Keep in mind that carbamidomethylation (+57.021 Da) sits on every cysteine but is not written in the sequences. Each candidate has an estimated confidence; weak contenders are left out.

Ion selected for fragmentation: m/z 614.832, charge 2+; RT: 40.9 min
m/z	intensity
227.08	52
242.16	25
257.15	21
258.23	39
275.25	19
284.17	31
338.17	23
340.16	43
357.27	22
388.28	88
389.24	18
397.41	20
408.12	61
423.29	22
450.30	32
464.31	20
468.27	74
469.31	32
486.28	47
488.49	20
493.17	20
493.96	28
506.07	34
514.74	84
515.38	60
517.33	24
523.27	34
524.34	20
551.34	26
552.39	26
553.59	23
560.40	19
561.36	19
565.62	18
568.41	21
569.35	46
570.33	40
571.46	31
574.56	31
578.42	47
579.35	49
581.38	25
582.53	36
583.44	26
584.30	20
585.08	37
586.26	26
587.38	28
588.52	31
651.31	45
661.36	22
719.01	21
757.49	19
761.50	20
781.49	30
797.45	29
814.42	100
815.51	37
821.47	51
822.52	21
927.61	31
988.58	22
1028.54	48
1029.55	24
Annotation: 523.27 is y_4+ | 651.31 is y_5+ | 814.42 is y_6+ | 927.61 is y_7+ | 464.31 is y_7++ | 1028.54 is y_8+ | 514.74 is y_8++ | 578.42 is b_5+ | 821.47 is b_7+ | 284.17 is b_3-H2O+ | 560.40 is b_5-H2O+ | 408.12 is y_3+ or y_6++ | 815.51 is y_6+ iso1 | 822.52 is b_7+ iso1 | 1029.55 is y_8+ iso1
Peptide call: SLTLYKDFNK (confident)
Modified residues: none | Theoretical neutral mass: 1227.6499 Da | Backbone bonds with an ion: 6 of 9 | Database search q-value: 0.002 | Observed mass: 1227.649 Da | Order taken from the database: S1-L2, F8-K10

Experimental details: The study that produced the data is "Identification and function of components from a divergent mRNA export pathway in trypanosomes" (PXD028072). Species of origin: Trypanosoma cruzi Dm28c. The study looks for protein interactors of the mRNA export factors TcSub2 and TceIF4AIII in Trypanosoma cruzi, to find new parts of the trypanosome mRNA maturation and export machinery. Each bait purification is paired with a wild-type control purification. Sample conditions: strain: Dm28c; treatment: pull-down bait TcSub2. The proteins were cleaved with trypsin. Acquisition was done on LTQ Orbitrap XL ETD. MS2 resolution: low (0.5 m/z tolerance).